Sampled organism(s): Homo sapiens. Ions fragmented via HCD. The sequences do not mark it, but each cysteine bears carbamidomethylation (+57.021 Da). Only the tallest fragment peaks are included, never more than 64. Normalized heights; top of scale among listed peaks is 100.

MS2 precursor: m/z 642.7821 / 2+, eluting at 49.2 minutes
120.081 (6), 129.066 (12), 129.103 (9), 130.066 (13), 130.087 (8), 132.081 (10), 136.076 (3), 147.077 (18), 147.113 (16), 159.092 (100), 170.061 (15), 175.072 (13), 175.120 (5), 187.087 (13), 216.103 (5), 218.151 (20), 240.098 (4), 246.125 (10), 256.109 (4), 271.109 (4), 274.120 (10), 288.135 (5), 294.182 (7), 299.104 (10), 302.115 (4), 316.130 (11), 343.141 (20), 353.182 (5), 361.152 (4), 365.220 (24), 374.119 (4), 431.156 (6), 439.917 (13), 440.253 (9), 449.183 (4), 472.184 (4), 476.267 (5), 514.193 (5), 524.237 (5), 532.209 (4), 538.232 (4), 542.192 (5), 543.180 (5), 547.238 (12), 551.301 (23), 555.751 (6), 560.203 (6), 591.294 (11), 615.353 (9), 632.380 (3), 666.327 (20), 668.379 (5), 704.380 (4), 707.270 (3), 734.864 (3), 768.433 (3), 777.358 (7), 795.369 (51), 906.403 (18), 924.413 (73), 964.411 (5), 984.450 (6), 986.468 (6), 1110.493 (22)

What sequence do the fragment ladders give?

From precursor m/z 642.7821 and charge 2+, the neutral mass comes to 1283.550 Da.

Reading from the C-terminal end, the y series starts at water plus a proton (19.018):
y1 147.113: +128.095 = K
y2 218.151: +71.038 = A
y3 365.220: +147.069 = F
y4 551.301: +186.081 = W
y5 666.327: +115.026 = D
y6 795.369: +129.042 = E
y7 924.413: +129.044 = E
y8 1110.493: +186.080 = W
MH+ - last y ion: 174.06 = possibly S + S

b series (read from the N-terminus; start 1.007, a proton):
b2 175.072: +174.065 = possibly S + S
b3 361.152: +186.080 = W

That gives [174.065 Da]WEEDWFAK; these steps do not settle the rest.

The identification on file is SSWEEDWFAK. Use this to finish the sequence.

Gap 174.065 -> SS (174.064)
Total: 1283.546 Da calculated, 1283.550 Da from the precursor.

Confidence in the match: confident
Annotated peaks: 120.081 = Imm-F; 129.103 = y1-H2O; 130.087 = y1-NH3; 147.077 = a2; 147.113 = y1; 159.092 = Imm-W; 175.072 = b2; 218.151 = y2; 246.125 = internal SW-CO; 256.109 = internal SW-H2O; 274.120 = internal SW; 288.135 = internal WE-CO; 302.115 = internal DW; 316.130 = internal WE; 343.141 = b3-H2O; 361.152 = b3; 365.220 = y3; 374.119 = internal EED; 431.156 = internal EDW; 449.183 = internal DWF; 472.184 = b4-H2O; 532.209 = internal SWEE; 547.238 = y8-NH3(2+); 551.301 = y4; 555.751 = y8(2+); 560.203 = internal WEED; 666.327 = y5; 777.358 = y6-H2O; 795.369 = y6; 906.403 = y7-H2O; 924.413 = y7; 1110.493 = y8